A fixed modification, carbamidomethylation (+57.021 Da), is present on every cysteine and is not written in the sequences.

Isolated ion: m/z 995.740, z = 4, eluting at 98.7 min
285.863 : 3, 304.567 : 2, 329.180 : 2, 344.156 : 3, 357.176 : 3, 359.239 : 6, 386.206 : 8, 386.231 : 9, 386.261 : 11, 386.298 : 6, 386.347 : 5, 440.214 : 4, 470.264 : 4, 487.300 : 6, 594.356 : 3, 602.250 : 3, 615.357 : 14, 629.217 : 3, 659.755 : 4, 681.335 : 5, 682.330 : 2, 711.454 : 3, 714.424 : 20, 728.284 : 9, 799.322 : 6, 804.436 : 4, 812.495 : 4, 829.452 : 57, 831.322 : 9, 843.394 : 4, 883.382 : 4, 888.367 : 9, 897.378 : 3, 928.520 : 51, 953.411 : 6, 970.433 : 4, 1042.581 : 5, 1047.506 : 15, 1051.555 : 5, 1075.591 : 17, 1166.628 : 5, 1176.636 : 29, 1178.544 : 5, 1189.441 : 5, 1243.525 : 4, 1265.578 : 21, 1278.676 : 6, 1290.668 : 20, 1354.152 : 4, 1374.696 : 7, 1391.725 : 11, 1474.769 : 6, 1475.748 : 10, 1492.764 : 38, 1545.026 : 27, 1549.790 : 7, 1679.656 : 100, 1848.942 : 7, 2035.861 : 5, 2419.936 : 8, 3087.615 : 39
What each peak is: ASNA internal 344.156; IGGE internal 357.176; y3 359.239; SNAL internal 386.206; y4 487.300; y5 615.357; b6 629.217; b12-H2O²⁺ 659.755; y6 714.424; b7 728.284; b8 799.322; y7 829.452; b16-H2O²⁺ 831.322; b17-NH3²⁺ 888.367; y8 928.520; b18²⁺ 953.411; y9 1075.591; y10 1176.636; b11 1189.441; y24-NH3²⁺ 1278.676; y11 1290.668; y12-NH3 1374.696; y12 1391.725; y13-H2O 1474.769; y13-NH3 1475.748; y13 1492.764; b16 1679.656; y17 1848.942
Match: DDSSSHVACETFASNALILIGGEITTNTFVDVQQIAR
Assignment confidence: confident, 99%
Modified residues: only the fixed ones | Share of listed intensity explained: 67% | Backbone bonds with an ion: 18 of 36 | Protein match: S-adenosylmethionine synthase (metK, A0A0B7GQP7)

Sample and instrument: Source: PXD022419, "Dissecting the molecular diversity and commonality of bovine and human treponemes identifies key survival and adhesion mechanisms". Experimental condition: organism: Treponema phagedenis; material: cell pellet. The digesting enzyme was trypsin. Which instrument? Q Exactive.